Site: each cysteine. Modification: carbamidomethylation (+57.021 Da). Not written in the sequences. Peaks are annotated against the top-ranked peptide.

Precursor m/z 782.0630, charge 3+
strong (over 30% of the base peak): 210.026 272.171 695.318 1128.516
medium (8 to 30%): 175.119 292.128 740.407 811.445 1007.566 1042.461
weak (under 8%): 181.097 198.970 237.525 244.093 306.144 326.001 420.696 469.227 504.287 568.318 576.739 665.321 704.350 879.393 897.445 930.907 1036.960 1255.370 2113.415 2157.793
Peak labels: y2 (272.171); y10 (1007.566); y1 (175.119); y7 (740.407); y8 (811.445); y10++ (504.287); y5 (568.318)
Peptide: GAAKTDASSSSLSSSPVAATPQAPR
Certainty: 0.90
Next best: none close
Formula: C96H162N30O38; Theoretical neutral mass: 2343.1666 Da; Cleavages seen: 6 of 24; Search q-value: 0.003; From protein: Putative mitochondrial RNA binding protein 1 (C3747_41g114, A0A2V2X038); Observed mass: 2343.167 Da

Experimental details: Species in the dataset: Leishmania tarentolae and Trypanosoma cruzi cruzi. The digesting enzyme was trypsin. For these measurements the instrument was Q Exactive.